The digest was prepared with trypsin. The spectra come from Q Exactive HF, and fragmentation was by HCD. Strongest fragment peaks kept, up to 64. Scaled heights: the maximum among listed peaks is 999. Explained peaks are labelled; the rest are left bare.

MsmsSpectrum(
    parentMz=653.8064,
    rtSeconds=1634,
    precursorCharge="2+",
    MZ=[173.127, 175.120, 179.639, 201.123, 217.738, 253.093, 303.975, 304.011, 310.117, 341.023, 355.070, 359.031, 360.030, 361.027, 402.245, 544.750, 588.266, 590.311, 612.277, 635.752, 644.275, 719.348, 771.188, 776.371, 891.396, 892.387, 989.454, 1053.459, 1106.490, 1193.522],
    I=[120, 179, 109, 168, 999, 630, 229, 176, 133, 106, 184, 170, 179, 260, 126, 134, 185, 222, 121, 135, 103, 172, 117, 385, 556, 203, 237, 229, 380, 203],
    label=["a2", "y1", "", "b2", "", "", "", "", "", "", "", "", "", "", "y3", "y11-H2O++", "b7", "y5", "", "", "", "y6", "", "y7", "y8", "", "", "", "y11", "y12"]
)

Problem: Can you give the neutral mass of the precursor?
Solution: 1305.598 Da, i.e. (m/z − 1.00728) × 2.

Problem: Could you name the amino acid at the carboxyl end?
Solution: It is arginine (R).

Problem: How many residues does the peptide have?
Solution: 13 amino acid residues.

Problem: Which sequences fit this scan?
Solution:
#1 ISGGTN[+0.9840]GEGMQVR [0.99]

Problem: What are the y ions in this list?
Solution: y1, y3, y5, y6, y7, y8, y11 and y12.

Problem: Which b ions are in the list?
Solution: b2 and b7.